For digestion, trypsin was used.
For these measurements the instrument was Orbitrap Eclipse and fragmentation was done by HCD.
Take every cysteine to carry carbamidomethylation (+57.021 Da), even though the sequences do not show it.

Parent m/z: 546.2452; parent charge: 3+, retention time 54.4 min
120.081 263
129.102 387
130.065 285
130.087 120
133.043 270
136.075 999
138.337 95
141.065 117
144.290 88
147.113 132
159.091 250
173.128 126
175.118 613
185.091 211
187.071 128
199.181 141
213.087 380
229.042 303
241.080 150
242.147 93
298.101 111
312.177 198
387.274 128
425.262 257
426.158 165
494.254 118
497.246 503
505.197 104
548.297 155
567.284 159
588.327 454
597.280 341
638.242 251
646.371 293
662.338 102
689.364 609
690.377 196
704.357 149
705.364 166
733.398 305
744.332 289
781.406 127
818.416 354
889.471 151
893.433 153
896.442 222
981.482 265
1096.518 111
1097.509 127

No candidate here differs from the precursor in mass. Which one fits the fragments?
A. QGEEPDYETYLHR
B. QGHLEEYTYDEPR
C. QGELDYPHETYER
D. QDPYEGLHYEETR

Best fit: A
Counting the matched b and y ions gives 9 for A, 1 for B, 1 for C and 1 for D.

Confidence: 99%
Fragment assignments: 136.075 [imm. Y]; 175.118 [y1+]; 185.091 [internal PD-CO]; 187.071 [internal GE]; 213.087 [internal PD]; 298.101 [b3-NH3+]; 312.177 [y2+]; 425.262 [y3+]; 426.158 [b4-H2O+]; 505.197 [internal EPDY]; 588.327 [y4+]; 597.280 [y9++]; 638.242 [b6-H2O+]; 689.364 [y5+]; 818.416 [y6+]; 981.482 [y7+]; 1096.518 [y8+]